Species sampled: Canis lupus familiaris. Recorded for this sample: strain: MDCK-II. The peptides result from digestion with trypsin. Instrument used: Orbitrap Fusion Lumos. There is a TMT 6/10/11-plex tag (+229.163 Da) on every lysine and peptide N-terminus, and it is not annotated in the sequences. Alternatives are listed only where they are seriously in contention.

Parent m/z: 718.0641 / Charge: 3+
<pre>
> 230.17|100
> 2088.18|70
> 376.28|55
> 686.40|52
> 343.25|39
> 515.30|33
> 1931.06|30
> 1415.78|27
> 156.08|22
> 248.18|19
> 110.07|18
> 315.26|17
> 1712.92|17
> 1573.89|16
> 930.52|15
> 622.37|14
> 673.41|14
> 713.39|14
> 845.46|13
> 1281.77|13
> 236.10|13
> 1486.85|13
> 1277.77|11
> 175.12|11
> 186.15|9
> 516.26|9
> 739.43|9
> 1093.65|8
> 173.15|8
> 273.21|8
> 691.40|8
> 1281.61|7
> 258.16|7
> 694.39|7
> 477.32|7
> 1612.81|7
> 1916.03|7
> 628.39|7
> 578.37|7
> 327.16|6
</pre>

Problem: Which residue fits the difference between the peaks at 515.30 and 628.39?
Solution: A residue mass of 113.08, that of leucine or isoleucine (L/I), matches the observed gap of 113.09.

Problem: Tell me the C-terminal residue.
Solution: K = lysine.

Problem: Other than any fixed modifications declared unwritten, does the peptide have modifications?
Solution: Yes, report oxidation on M11.

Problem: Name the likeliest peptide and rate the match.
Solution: LGDLKEEGDVM[Oxidation]DK
Reliability: 0.99

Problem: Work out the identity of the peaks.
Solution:
| m/z | ion |
|---|---|
| 376.28 | y1 |
| 343.25 | b1 |
| 515.30 | b3 |
| 628.39 | b4 |
| 622.37 | b7(2+) |
| 1415.78 | b9 |
| 673.41 | y4-64 |
| 845.46 | y6-64 |
| 1573.89 | y10-64 |
| 1712.92 | b12-64 |
| 315.26 | a1 |
| 230.17 | intact tag |

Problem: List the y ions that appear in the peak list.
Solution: y1.

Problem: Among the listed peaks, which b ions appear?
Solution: b1, b3, b4, b7 and b9.

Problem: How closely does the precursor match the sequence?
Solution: We calculate m/z 718.0640, so the error is +0.1 ppm.

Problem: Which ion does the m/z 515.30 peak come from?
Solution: The ion b3 gives the peak at m/z 515.30; it corresponds to the first 3 residues (LGD), charge 1+.